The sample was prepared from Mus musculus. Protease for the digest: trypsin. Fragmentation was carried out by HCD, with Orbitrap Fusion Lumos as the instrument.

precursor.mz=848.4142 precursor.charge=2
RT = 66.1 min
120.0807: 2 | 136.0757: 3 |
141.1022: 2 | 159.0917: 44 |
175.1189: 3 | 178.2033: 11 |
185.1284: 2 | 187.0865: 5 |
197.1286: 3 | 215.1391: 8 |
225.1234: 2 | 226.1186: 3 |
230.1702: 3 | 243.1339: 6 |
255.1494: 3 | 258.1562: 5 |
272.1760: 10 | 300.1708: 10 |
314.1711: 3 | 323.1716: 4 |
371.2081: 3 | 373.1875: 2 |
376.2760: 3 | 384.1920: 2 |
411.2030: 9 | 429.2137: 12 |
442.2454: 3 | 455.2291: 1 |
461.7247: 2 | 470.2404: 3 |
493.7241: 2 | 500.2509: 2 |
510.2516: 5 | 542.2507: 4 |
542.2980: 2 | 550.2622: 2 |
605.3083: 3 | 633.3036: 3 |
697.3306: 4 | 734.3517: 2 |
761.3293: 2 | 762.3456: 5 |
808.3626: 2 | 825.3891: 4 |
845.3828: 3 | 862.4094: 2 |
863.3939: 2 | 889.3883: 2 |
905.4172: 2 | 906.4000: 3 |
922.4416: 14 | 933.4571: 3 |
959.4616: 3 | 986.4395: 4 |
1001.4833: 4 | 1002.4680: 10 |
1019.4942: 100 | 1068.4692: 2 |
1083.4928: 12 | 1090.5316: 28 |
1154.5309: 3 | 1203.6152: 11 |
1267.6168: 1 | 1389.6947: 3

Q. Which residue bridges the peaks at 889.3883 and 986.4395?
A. The gap comes to 97.0512. The residue that fits is proline (P), residue mass 97.0528.

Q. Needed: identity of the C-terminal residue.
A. R = arginine.

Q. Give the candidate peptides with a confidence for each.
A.
* EIWLAPPQFYEM[Oxidation]R: 0.99

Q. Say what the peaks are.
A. 1019.4942 is y8-CH4SO, 159.0917 is immonium W, 1090.5316 is y9-CH4SO, 922.4416 is y7-CH4SO, 1083.4928 is y8, 429.2137 is b3, 1203.6152 is y10-CH4SO, 411.2030 is b3-H2O, 215.1391 is a2, 243.1339 is b2, 762.3456 is PPQFYE internal, 510.2516 is y8-CH4SO(2+), 258.1562 is y2-CH4SO, 825.3891 is y6-CH4SO, 697.3306 is y5-CH4SO, 986.4395 is y7, 542.2507 is y8(2+), 323.1716 is PPQ internal, 633.3036 is PPQFY internal, 175.1189 is y1, 470.2404 is PPQF internal, 371.2081 is WLA internal, 136.0757 is immonium Y, 1389.6947 is y11-CH4SO, 1154.5309 is y9, 542.2980 is b4, 461.7247 is y7-CH4SO(2+), 761.3293 is y5, 120.0807 is immonium F, 493.7241 is y7(2+), 550.2622 is y4-CH4SO, 373.1875 is PQF internal, 889.3883 is y6, 225.1234 is b2-H2O, 1267.6168 is y10

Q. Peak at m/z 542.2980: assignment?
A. That peak, m/z 542.2980, is b4: the first 4 residues (EIWL), charge 1+.

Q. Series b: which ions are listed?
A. b2, b3 and b4.